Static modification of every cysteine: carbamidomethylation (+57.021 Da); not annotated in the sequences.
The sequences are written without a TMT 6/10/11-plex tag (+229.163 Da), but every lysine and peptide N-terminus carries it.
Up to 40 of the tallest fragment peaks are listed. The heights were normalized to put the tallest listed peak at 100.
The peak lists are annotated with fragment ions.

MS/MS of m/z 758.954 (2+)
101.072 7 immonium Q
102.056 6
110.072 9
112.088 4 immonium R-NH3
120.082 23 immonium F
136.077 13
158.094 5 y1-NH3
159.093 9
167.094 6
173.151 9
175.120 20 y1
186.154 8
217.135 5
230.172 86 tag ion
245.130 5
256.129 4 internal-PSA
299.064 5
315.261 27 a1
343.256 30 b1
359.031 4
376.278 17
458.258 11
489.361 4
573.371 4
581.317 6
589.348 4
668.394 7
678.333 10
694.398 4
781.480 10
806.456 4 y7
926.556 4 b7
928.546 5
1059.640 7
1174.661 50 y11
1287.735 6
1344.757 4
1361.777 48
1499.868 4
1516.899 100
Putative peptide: LPSALSQIVGFR
Confidence in the match: highly likely
Other possibilities: none
Protein: ADP-L-glycero-D-manno-heptose-6-epimerase (hldD, Q0KDH0); Order not fixed by the main ion series: P2-L5, S6-Q7, I8-F11

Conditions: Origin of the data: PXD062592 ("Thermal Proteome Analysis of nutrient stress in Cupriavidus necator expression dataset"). The sample was obtained from Cupriavidus necator H16. Sample details: strain: H16; material: cells. enzyme=trypsin. Measured on Q Exactive. The software merged each recognised isotope cluster into one peak at charge 1.